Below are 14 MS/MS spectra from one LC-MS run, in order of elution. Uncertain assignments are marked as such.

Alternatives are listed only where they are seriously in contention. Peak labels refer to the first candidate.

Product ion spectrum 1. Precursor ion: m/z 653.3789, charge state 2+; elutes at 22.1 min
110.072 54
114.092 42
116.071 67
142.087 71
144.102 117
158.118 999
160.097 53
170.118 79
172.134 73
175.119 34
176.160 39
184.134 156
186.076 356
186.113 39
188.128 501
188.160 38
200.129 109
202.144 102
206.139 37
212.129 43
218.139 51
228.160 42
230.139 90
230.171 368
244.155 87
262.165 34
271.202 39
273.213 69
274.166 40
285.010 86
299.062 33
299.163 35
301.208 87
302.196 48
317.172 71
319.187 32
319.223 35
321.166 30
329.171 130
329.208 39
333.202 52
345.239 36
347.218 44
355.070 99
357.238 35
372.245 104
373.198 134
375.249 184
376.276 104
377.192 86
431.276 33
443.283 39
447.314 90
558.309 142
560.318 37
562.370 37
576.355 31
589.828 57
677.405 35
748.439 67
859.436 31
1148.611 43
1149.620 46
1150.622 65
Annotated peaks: 376.276 (y1 +K[TMT6plex]); 447.314 (y2 +A); 576.355 (y3 +E); 677.405 (y4 +T); 748.439 (y5 +A); 301.208 (b1 +[TMT6plex]-A); 372.245 (b2 +A); 443.283 (b3 +A); 558.309 (b4 +D); 859.436 (b7 +ATE); 273.213 (a1); 230.171 (tag ion)
ID: [TMT6plex]-AAADATEAK[TMT6plex] [0.90]
Mods: a TMT 6/10/11-plex tag on the N-terminus and a TMT 6/10/11-plex tag on K9 | Explained intensity: 19% | Backbone bonds with an ion: 8 of 8 | Organism: Mus musculus

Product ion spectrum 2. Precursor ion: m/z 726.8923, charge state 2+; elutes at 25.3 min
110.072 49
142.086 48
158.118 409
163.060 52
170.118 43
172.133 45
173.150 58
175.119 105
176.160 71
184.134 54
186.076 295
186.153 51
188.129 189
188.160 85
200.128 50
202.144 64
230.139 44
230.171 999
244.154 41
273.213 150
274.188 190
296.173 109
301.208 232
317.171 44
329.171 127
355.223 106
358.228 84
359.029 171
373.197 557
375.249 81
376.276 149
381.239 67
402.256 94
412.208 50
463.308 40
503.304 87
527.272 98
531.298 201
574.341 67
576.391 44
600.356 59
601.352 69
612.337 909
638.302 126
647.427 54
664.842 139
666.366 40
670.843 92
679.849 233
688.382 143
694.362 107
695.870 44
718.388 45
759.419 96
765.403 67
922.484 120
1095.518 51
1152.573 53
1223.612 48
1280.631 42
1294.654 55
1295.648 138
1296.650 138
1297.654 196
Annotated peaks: 376.276 (y1 +K[TMT6plex]); 601.352 (y3 +D[Dehydrated]Q); 688.382 (y4 +S); 759.419 (y5 +A); 922.484 (y6 +Y); 1152.573 (y8 +TE); 301.208 (b1 +[TMT6plex]-A); 402.256 (b2 +T); 531.298 (b3 +E); 694.362 (b4 +Y); 765.403 (b5 +A); 273.213 (a1); 503.304 (a3); 666.366 (a4); 230.171 (tag ion)
ID: [TMT6plex]-ATEYASD[Dehydrated]QK[TMT6plex] [0.85]
Mods: a TMT 6/10/11-plex tag on the N-terminus, dehydration on D7 and a TMT 6/10/11-plex tag on K9 | Explained intensity: 30% | Backbone bonds with an ion: 7 of 8 | Organism: Mus musculus

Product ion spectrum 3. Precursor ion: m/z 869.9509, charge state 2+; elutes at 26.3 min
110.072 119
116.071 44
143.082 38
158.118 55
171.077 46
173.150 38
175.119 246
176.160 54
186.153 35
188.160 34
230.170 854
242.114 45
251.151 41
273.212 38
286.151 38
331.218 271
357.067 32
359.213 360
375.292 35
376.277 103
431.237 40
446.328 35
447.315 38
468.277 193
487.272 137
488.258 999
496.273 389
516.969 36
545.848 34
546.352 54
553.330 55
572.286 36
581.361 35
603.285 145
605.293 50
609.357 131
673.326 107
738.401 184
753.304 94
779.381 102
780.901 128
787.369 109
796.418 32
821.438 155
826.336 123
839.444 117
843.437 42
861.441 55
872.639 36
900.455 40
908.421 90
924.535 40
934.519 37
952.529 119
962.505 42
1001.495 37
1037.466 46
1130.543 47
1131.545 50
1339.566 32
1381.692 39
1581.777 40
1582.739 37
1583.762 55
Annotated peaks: 175.119 (y1 +R); 431.237 (y3 +QQ); 488.258 (y4 +G); 603.285 (y5 +N[Deamidated]); 787.369 (y7 +PS); 900.455 (y8 +L); 1001.495 (y9 +T); 1130.543 (y10 +E); 359.213 (b1 +[TMT6plex]-E); 496.273 (b2 +H); 609.357 (b3 +L); 738.401 (b4 +E); 839.444 (b5 +T); 952.529 (b6 +L); 286.151 (y2-NH3); 821.438 (b5-H2O); 934.519 (b6-H2O); 331.218 (a1); 468.277 (a2); 581.361 (a3); 924.535 (a6); 861.441 (prec-NH3^2); 251.151 (internal HL); 110.072 (imm(H)); 230.170 (tag ion); 1131.545 (y10 iso1)
ID: [TMT6plex]-EHLETLPSN[Deamidated]GQQR [0.99]
Mods: a TMT 6/10/11-plex tag on the N-terminus and deamidation on N9 | Explained intensity: 70% | Backbone bonds with an ion: 10 of 12 | Organism: Mus musculus

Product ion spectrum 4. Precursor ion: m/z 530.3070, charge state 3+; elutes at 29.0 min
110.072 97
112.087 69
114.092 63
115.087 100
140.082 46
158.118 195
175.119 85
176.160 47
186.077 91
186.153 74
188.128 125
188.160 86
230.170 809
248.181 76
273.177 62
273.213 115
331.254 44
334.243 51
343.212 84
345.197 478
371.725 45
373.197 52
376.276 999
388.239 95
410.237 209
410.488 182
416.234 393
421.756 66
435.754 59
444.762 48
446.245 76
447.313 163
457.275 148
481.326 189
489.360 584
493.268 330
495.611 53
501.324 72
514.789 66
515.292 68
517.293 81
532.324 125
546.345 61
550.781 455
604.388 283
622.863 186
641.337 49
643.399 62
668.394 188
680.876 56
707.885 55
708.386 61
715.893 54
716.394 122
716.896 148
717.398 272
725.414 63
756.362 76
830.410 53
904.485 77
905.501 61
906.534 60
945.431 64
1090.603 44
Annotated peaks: 376.276 (y1 +K[TMT6plex]); 489.360 (y2 +L); 604.388 (y3 +D); 622.863 (y9^2); 345.197 (b1 +[TMT6plex]-D); 416.234 (b2 +A); 343.212 (b4^2 +LR); 371.725 (b5^2 +G); 435.754 (b6^2 +Q); 493.268 (b7^2 +D); 550.781 (b8^2 +D); 668.394 (b4-NH3); 725.414 (b5-NH3); 388.239 (a2); 501.324 (a3); 112.087 (imm(R-NH3)); 230.170 (tag ion)
ID: [TMT6plex]-DALRGQDDLK[TMT6plex] [0.99]
Mods: a TMT 6/10/11-plex tag on the N-terminus and a TMT 6/10/11-plex tag on K10 | Explained intensity: 55% | Backbone bonds with an ion: 8 of 9 | Organism: Mus musculus

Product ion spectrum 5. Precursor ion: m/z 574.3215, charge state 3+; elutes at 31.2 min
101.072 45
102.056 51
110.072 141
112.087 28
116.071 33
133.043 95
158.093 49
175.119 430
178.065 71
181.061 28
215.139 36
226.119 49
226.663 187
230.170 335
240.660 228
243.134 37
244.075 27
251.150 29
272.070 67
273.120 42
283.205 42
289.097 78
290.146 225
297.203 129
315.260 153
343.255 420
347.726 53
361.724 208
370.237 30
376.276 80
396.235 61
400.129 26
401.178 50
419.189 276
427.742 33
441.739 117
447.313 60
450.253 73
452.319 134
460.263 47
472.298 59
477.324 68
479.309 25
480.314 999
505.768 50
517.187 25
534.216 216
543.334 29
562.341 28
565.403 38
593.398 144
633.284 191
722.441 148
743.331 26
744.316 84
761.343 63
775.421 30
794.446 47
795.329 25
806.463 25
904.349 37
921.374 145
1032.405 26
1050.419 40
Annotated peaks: 376.276 (y1 +K[TMT6plex]); 447.313 (y2 +A); 562.341 (y3 +D); 806.463 (y5 +PF); 343.255 (b1 +[TMT6plex]-I); 472.298 (b2 +E); 543.334 (b3 +A); 315.260 (a1); 101.072 (imm(Q)); 102.056 (imm(E)); 230.170 (tag ion)
ID: [TMT6plex]-IEAQNQPFDAK[TMT6plex] via the M+2 peak [0.60]; alternatively [TMT6plex]-IEAQN[Deamidated]QPFDAK[TMT6plex] via the M+1 peak [0.05]
Either deamidation, or the instrument picked a heavier isotope.

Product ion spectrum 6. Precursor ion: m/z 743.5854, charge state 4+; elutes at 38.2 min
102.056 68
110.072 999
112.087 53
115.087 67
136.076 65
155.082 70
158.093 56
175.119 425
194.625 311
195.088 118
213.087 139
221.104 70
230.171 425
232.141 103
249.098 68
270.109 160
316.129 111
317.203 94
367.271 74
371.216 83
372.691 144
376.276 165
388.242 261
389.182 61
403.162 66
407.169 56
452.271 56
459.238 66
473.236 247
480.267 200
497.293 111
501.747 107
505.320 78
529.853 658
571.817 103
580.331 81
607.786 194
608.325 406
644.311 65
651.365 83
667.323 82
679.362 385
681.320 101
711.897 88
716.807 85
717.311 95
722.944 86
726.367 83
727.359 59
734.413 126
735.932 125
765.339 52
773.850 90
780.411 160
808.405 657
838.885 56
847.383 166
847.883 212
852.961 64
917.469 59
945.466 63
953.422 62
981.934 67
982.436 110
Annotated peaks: 175.119 (y1 +R); 388.242 (y3 +GR); 194.625 (y3^2); 317.203 (b1 +[TMT6plex]-S); 480.267 (b2 +Y); 608.325 (b3 +Q); 679.362 (b4 +A); 808.405 (b5 +E); 945.466 (b6 +H); 473.236 (b6^2); 501.747 (b7^2 +G); 607.786 (b9^2 +PD); 681.320 (b10^2 +F); 838.885 (b12^2 +PW[Dioxidation]); 158.093 (y1-NH3); 371.216 (y3-NH3); 644.311 (y6-NH3); 452.271 (a2); 580.331 (a3); 651.365 (a4); 780.411 (a5); 917.469 (a6); 155.082 (internal GP); 195.088 (internal HG); 213.087 (internal PD); 270.109 (internal GPD); 316.129 (internal PW[Dioxidation]); 403.162 (internal PW[Dioxidation]S); 407.169 (internal HGPD); 102.056 (imm(E)); 110.072 (imm(H)); 112.087 (imm(R-NH3)); 136.076 (imm(Y)); 230.171 (tag ion)
ID: [TMT6plex]-SYQAEHGPDFPW[Dioxidation]SVGEDM[Oxidation]SADGRR [0.80]

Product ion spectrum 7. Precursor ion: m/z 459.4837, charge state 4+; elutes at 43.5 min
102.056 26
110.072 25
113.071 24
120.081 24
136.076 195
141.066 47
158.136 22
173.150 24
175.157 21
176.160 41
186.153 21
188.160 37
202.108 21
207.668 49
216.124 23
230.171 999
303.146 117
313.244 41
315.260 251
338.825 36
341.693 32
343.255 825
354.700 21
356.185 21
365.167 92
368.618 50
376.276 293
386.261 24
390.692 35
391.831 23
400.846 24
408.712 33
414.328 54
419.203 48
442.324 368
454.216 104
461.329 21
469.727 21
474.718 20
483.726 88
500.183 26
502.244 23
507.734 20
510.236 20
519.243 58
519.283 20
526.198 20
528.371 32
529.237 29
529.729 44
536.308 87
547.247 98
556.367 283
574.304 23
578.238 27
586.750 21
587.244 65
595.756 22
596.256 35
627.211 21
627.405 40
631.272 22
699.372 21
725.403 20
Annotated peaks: 376.276 (y1 +K[TMT6plex]); 536.308 (y2 +C[Carbamidomethyl]); 699.372 (y3 +Y); 547.247 (y7^2); 343.255 (b1 +[TMT6plex]-L); 442.324 (b2 +V); 556.367 (b3 +N); 627.405 (b4 +A); 519.283 (y2-NH3); 595.756 (y8-H2O^2); 631.272 (y9-H2O^2); 725.403 (b5-NH3); 315.260 (a1); 414.328 (a2); 528.371 (a3); 136.076 (imm(Y)); 230.171 (tag ion)
ID: [TMT6plex]-LVNADGEAVYC[Carbamidomethyl]K[TMT6plex] with a calcium ion in place of two protons (+37.947 Da); the site is not settled [0.90]
Organism: Mus musculus

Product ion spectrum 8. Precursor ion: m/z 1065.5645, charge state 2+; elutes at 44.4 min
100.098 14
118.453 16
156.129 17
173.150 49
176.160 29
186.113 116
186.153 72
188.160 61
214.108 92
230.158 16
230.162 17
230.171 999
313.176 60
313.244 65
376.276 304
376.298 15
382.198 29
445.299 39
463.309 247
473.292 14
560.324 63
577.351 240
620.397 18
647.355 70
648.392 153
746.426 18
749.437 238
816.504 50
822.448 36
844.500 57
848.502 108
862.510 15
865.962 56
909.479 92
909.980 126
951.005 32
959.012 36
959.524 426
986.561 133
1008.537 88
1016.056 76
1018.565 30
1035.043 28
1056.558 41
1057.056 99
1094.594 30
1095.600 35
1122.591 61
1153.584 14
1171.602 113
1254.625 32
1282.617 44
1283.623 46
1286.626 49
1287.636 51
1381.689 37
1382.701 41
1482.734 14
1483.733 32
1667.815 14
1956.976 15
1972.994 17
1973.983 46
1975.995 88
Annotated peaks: 376.276 (y1 +K[TMT6plex]); 463.309 (y2 +S); 577.351 (y3 +N); 648.392 (y4 +A); 749.437 (y5 +T); 848.502 (y6 +V); 1008.537 (y7 +C[Carbamidomethyl]); 1171.602 (y8 +Y); 1286.626 (y9 +D); 844.500 (b5); 959.524 (b6 +D); 1122.591 (b7 +Y); 1282.617 (b8 +C[Carbamidomethyl]); 1381.689 (b9 +V); 1482.734 (b10 +T); 1667.815 (b12 +AN); 445.299 (y2-H2O); 560.324 (y3-NH3); 1153.584 (y8-H2O); 816.504 (a5); 1094.594 (a7); 1254.625 (a8); 1056.558 (prec-H2O^2); 1057.056 (prec-NH3^2); 230.171 (tag ion); 1095.600 (a7 iso1); 1283.623 (b8 iso1); 1287.636 (y9 iso1); 1382.701 (b9 iso1)
ID: [TMT6plex]-IVSSK[Succinyl]DYC[Carbamidomethyl]VTANSK[TMT6plex] [0.90]
Mods: a TMT 6/10/11-plex tag on the N-terminus, succinylation on K5, carbamidomethylation on C8 and a TMT 6/10/11-plex tag on K14 | Explained intensity: 69% | Backbone bonds with an ion: 9 of 13 | Organism: Mus musculus

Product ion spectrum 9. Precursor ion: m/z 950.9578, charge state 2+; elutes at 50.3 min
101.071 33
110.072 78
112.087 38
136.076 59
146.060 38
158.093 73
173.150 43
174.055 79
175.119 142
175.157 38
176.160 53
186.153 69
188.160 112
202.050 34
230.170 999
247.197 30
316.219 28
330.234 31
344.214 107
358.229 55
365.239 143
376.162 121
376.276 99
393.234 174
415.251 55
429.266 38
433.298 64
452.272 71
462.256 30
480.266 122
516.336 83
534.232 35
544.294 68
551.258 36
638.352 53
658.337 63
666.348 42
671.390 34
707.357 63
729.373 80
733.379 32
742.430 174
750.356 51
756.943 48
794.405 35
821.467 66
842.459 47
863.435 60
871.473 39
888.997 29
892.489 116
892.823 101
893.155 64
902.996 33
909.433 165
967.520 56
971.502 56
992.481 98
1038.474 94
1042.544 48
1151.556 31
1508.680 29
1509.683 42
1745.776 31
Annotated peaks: 175.119 (y1 +R); 551.258 (y4 +GTW[Dioxidation]); 750.356 (y6 +AQ); 863.435 (y7 +I); 992.481 (y8 +E); 1508.680 (y12); 393.234 (b1 +[TMT6plex]-Y); 480.266 (b2 +S); 666.348 (b3 +W); 794.405 (b4 +Q); 909.433 (b5 +D); 1038.474 (b6 +E); 1151.556 (b7 +I); 158.093 (y1-NH3); 376.162 (y2-NH3); 534.232 (y4-NH3); 462.256 (b2-H2O); 365.239 (a1); 452.272 (a2); 638.352 (a3); 101.071 (imm(Q)); 112.087 (imm(R-NH3)); 136.076 (imm(Y)); 230.170 (tag ion); 1509.683 (y12 iso1)
ID: [TMT6plex]-YSWQDEIAQGTW[Dioxidation]R [0.90]
Mods: a TMT 6/10/11-plex tag on the N-terminus and dioxidation on W12 | Explained intensity: 54% | Backbone bonds with an ion: 9 of 12 | Organism: Mus musculus

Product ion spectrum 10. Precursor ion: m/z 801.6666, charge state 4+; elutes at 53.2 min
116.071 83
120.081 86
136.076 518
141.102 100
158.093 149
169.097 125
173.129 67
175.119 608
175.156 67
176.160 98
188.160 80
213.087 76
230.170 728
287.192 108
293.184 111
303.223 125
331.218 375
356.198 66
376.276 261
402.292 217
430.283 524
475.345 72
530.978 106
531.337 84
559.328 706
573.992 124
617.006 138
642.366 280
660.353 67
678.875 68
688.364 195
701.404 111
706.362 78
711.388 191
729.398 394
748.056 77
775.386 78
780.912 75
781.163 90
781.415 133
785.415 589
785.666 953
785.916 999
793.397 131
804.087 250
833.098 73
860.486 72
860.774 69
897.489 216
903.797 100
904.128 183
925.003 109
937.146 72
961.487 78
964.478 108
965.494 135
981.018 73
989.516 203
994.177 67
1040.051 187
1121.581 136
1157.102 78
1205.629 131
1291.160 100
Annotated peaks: 175.119 (y1 +R); 688.364 (y6); 964.478 (y8 +FE); 530.978 (y11^3 +LK[TMT6plex]R); 860.486 (y12^2 +E); 573.992 (y12^3); 925.003 (y13^2 +E); 617.006 (y13^3); 1040.051 (y15^2 +TE); 1121.581 (y16^2 +Y); 748.056 (y16^3); 1157.102 (y17^2 +A); 1205.629 (y18^2 +P); 804.087 (y18^3); 833.098 (y19^3 +S); 331.218 (b1 +[TMT6plex]-T); 430.283 (b2 +V); 559.328 (b3 +E); 706.362 (b4 +M[Oxidation]); 793.397 (b5 +S); 961.487 (b7 +PA); 158.093 (y1-NH3); 981.018 (y14-NH3^2); 642.366 (b4-CH4SO); 729.398 (b5-CH4SO); 775.386 (b5-H2O); 897.489 (b7-CH4SO); 303.223 (a1); 402.292 (a2); 531.337 (a3); 785.415 (prec-CH4SO^4); 141.102 (internal PA-CO); 169.097 (internal PA); 120.081 (imm(F)); 136.076 (imm(Y)); 230.170 (tag ion); 785.666 (prec-CH4SO^4 iso1); 785.916 (prec-CH4SO^4 iso2)
ID: [TMT6plex]-TVEM[Oxidation]SPAYTEEELK[TMT6plex]RFEEELAAR via the M+1 peak [0.99]
Mods: a TMT 6/10/11-plex tag on the N-terminus, oxidation on M4 and a TMT 6/10/11-plex tag on K14 | Explained intensity: 78% | Backbone bonds with an ion: 14 of 22 | Organism: Mus musculus

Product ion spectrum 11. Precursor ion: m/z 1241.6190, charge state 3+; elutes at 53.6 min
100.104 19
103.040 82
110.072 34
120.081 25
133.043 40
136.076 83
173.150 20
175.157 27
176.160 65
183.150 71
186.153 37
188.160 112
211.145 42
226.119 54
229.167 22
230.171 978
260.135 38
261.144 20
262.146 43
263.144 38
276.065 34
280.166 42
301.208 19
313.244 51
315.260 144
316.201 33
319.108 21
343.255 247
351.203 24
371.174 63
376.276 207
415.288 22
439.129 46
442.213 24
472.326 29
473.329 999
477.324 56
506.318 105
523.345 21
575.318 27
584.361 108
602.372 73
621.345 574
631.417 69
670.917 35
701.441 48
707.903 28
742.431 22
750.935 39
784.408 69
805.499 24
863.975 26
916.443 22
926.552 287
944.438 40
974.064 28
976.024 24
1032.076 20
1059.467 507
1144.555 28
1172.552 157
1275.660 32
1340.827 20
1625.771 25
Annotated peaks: 376.276 (y1 +K[TMT6plex]); 473.329 (y2 +P); 602.372 (y3 +E); 701.441 (y4 +V); 926.552 (y6 +PQ); 1340.827 (y8 +GK[TMT6plex]); 670.917 (y8^2); 750.935 (y9^2 +C[Carbamidomethyl]); 976.024 (y13^2); 1275.660 (y19^2); 343.255 (b1 +[TMT6plex]-L); 506.318 (b2 +Y); 621.345 (b3 +D); 784.408 (b4 +Y); 944.438 (b5 +C[Carbamidomethyl]); 1059.467 (b6 +D); 1172.552 (b7 +I); 584.361 (y3-H2O); 315.260 (a1); 916.443 (a5); 1144.555 (a7); 183.150 (internal IP-CO); 211.145 (internal IP); 226.119 (internal PQ); 276.065 (internal C[Carbamidomethyl]D); 319.108 (internal C[Carbamidomethyl]AS); 371.174 (internal PLC[Carbamidomethyl]); 415.288 (internal GK[TMT6plex]); 439.129 (internal DYC[Carbamidomethyl]); 442.213 (internal PLC[Carbamidomethyl]A); 575.318 (internal C[Carbamidomethyl]GK[TMT6plex]); 120.081 (imm(F)); 133.043 (imm(C(cam))); 136.076 (imm(Y)); 230.171 (tag ion)
ID: [TMT6plex]-LYDYC[Carbamidomethyl]DIPLC[Carbamidomethyl]ASASSFEC[Carbamidomethyl]GK[TMT6plex]PQVEPK[TMT6plex] via the M+1 peak [0.90]
Mods: a TMT 6/10/11-plex tag on the N-terminus, carbamidomethylation on C5, carbamidomethylation on C10, carbamidomethylation on C18, a TMT 6/10/11-plex tag on K20 and a TMT 6/10/11-plex tag on K26 | Explained intensity: 83% | Backbone bonds with an ion: 15 of 25 | Organism: Mus musculus

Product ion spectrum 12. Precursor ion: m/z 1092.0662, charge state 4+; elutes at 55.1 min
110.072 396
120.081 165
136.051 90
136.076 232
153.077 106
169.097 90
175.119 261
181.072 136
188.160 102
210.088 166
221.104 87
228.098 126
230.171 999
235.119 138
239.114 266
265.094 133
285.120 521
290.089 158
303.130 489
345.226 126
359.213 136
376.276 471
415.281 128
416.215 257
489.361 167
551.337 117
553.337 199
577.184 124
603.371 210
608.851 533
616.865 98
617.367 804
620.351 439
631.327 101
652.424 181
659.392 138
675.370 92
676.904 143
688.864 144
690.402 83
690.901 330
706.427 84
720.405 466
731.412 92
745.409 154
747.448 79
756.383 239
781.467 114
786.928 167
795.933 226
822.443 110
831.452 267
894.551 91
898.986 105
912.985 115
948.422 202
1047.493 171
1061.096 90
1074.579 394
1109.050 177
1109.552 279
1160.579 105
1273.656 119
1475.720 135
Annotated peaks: 376.276 (y1 +K[TMT6plex]); 489.361 (y2 +L); 652.424 (y3 +Y); 781.467 (y4 +E); 894.551 (y5 +L); 706.427 (y7^2 +C[Carbamidomethyl]K[TMT6plex]); 1074.579 (y13^2); 359.213 (b1 +[TMT6plex]-E); 631.327 (b4 +NSA); 551.337 (b6^2 +LK[TMT6plex]); 608.851 (b7^2 +D); 688.864 (b8^2 +C[Carbamidomethyl]); 745.409 (b9^2 +L); 795.933 (b10^2 +T); 831.452 (b11^2 +A); 912.985 (b12^2 +Y); 1109.050 (b15^2 +YND); 786.928 (b10-H2O^2); 822.443 (b11-H2O^2); 120.081 (imm(F)); 136.076 (imm(Y)); 230.171 (tag ion); 1109.552 (b15^2 iso1)
ID: [TMT6plex]-ENSALK[TMT6plex]DC[Carbamidomethyl]LTAYYNDPAFYEEC[Carbamidomethyl]K[TMT6plex]LEYLK[TMT6plex] via the M+1 peak [0.98]
Mods: a TMT 6/10/11-plex tag on the N-terminus, a TMT 6/10/11-plex tag on K6, carbamidomethylation on C8, carbamidomethylation on C22, a TMT 6/10/11-plex tag on K23 and a TMT 6/10/11-plex tag on K28 | Explained intensity: 40% | Backbone bonds with an ion: 16 of 27 | Organism: Mus musculus

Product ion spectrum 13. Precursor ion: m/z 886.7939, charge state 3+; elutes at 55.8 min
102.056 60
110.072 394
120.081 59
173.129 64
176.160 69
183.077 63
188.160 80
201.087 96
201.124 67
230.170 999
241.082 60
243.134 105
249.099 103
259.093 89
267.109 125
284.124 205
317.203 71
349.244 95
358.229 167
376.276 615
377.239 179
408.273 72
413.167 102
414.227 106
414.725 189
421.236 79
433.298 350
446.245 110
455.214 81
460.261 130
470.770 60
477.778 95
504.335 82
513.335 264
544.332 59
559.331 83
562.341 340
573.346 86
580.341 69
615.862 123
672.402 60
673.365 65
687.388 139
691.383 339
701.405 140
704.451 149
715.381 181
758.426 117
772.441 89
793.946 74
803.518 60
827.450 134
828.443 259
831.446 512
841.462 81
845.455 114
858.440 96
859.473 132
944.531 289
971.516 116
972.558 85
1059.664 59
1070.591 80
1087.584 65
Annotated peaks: 376.276 (y1 +K[TMT6plex]); 433.298 (y2 +G); 562.341 (y3 +E); 691.383 (y4 +E); 828.443 (y5 +H); 414.725 (y5^2); 317.203 (b1 +[TMT6plex]-S); 460.261 (b2 +E[Methyl]); 573.346 (b3 +L); 701.405 (b4 +Q); 772.441 (b5 +A); 859.473 (b6 +S); 972.558 (b7 +L); 544.332 (y3-H2O); 841.462 (b6-H2O); 102.056 (imm(E)); 110.072 (imm(H)); 230.170 (tag ion)
ID: [TMT6plex]-SE[Methyl]LQASLEEAEASLEHEEGK[TMT6plex] [0.40]; alternatively [TMT6plex]-SELQASLEEAEASLE[Methyl]HEEGK[TMT6plex] [0.35]; alternatively [TMT6plex]-SELQASLEEAE[Methyl]ASLEHEEGK[TMT6plex] [0.05]; alternatively [TMT6plex]-SELQASLEE[Methyl]AEASLEHEEGK[TMT6plex] [0.05]
Same sequence; the site is what is uncertain.
Organism: Mus musculus

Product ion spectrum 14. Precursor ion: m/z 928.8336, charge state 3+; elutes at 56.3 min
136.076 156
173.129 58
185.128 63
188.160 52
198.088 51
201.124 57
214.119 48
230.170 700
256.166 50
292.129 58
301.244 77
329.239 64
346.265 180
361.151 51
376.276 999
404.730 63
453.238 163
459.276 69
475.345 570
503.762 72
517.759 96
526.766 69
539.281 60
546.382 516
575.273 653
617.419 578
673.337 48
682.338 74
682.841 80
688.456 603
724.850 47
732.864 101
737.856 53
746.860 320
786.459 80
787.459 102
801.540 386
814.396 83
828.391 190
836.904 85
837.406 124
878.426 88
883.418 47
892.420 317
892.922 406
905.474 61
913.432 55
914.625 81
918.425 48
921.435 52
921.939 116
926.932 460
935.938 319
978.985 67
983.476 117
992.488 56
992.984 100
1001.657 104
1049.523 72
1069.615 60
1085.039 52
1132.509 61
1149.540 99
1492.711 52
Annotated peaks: 376.276 (y1 +K[TMT6plex]); 475.345 (y2 +V); 546.382 (y3 +A); 617.419 (y4 +A); 688.456 (y5 +A); 801.540 (y6 +L); 914.625 (y7 +I); 1001.657 (y8 +S); 329.239 (b1 +[TMT6plex]-V); 905.474 (b5); 453.238 (b5^2); 517.759 (b6^2 +E); 1149.540 (b7 +D); 575.273 (b7^2); 682.338 (b9^2 +IT); 1492.711 (b10 +E); 746.860 (b10^2); 828.391 (b11^2 +Y); 892.420 (b12^2 +Q); 935.938 (b13^2 +S); 992.488 (b14^2 +I); 1132.509 (b7-NH3); 673.337 (b9-H2O^2); 737.856 (b10-H2O^2); 883.418 (b12-H2O^2); 926.932 (b13-H2O^2); 983.476 (b14-H2O^2); 301.244 (a1); 173.129 (internal SI-CO); 185.128 (internal LA); 201.124 (internal SI); 214.119 (internal AAA); 256.166 (internal LAA); 292.129 (internal YQ); 136.076 (imm(Y)); 230.170 (tag ion); 682.841 (b9^2 iso1); 892.922 (b12^2 iso1); 992.984 (b14^2 iso1)
ID: [TMT6plex]-VW[Dioxidation]SRDEDITEYQSILAAAVK[TMT6plex] [0.85]
Mods: a TMT 6/10/11-plex tag on the N-terminus, dioxidation on W2 and a TMT 6/10/11-plex tag on K20 | Explained intensity: 82% | Backbone bonds with an ion: 15 of 19 | Organism: Mus musculus

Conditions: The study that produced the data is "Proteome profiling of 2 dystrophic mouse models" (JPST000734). Sample species: Mus musculus. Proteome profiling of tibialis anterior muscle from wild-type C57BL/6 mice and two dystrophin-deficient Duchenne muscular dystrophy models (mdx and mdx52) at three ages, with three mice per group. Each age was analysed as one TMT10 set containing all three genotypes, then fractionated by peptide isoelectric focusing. Recorded for this sample: strain: C57BL/6 background; material: tibialis anterior muscle; health: mixed: healthy and Duchenne muscular dystrophy models; time: 16 weeks of age; multiplexed genotypes: wild type, mdx, mdx52 (3 mice each); fraction: IEF fraction 39. Proteins were cut into peptides with trypsin. The fragmentation method was HCD, and the measurements were made on Q Exactive.